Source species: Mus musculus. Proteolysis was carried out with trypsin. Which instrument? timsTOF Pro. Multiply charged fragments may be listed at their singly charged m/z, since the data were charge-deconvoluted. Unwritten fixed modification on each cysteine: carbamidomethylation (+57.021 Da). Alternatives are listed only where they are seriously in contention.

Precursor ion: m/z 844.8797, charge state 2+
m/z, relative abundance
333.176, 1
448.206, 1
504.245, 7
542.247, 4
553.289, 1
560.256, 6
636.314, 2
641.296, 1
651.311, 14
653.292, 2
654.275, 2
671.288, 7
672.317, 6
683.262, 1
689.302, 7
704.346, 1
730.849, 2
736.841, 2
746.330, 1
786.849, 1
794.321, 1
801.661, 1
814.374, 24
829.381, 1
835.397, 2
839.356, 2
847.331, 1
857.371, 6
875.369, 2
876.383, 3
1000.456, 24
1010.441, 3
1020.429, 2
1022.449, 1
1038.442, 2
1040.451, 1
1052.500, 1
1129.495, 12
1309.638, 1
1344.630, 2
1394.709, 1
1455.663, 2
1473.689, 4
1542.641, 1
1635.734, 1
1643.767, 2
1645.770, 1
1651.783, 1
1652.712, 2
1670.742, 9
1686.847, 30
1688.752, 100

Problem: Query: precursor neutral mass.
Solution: 1687.745 Da, obtained as 2 × (m/z − 1.00728).

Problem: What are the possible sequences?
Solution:
* ESEK(+86.04)EWYFGNADK: strong

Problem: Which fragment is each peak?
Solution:
- prec, 1688.75
- y8, 1000.46
- y7, 814.37
- y6, 651.31
- y9, 1129.50
- y5, 504.25
- b5, 689.30
- b5-H2O, 671.29
- b4, 560.26
- y10²⁺, 672.32
- b6-H2O, 857.37
- b4-H2O, 542.25
- a7, 1010.44
- y11²⁺, 736.84
- b7-H2O, 1020.43
- b7, 1038.44
- y3, 333.18
- b12, 1542.64

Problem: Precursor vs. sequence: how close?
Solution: Computed m/z 844.8756, giving +4.9 ppm error.

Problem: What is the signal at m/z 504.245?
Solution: The signal at m/z 504.245 corresponds to y5, namely the last 5 residues (GNADK), charge 1+.

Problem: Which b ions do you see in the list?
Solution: b4, b5, b7 and b12.